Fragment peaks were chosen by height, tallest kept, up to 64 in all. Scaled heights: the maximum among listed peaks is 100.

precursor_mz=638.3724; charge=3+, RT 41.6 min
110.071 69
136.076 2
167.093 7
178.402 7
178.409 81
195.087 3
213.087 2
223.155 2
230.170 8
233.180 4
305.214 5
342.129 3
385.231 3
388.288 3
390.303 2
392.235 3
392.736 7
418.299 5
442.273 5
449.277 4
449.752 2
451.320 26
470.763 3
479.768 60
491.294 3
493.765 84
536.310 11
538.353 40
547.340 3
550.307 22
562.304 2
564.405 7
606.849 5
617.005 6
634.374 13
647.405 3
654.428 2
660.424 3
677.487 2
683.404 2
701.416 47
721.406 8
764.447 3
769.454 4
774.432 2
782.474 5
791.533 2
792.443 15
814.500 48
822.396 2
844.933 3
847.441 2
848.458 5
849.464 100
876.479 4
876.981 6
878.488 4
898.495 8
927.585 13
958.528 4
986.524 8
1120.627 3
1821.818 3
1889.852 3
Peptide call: [TMTpro]-ITDSAGHILYSK[TMTpro]
Estimated confidence: near certain, 99%
Next best: nothing close
Elemental formula: C74[13C]14H143N17[15N]4O25; Calculated monoisotopic mass: 1912.0915 Da; Precursor mass error: +2.0 ppm; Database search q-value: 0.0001; Source protein: Transmembrane emp24 domain-containing protein 10 (TMED10, P49755); Taxon: Homo sapiens; Neutral mass: 1912.095 Da; Residues the ladder does not order: T2-D3
Labelled peaks: Imm-H = 110.071, Imm-Y = 136.076, internal GH-28 = 167.093, internal GH = 195.087, tag ion = 305.214, a(1) = 390.303, b(1) = 418.299, y(1) = 451.320, b(7)^2 = 493.765, y(2) = 538.353, b(8)^2 = 550.307, b(9)^2 = 606.849, b(3) = 634.374, y(3)-18 = 683.404, y(3) = 701.416, b(4) = 721.406, a(5) = 764.447, b(5)-18 = 774.432, b(5) = 792.443, y(4) = 814.500, b(6) = 849.464, y(5) = 927.585, a(7) = 958.528, b(7) = 986.524

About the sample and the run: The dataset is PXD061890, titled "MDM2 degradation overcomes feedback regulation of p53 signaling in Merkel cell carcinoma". The sample material stems from Homo sapiens. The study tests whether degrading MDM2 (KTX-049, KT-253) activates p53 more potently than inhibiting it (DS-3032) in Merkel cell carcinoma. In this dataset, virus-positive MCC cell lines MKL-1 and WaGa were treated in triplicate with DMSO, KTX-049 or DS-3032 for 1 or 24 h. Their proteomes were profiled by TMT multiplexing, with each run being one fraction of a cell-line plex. Protein cleavage by trypsin. Note that the data were acquired on Orbitrap Fusion Lumos with HCD fragmentation.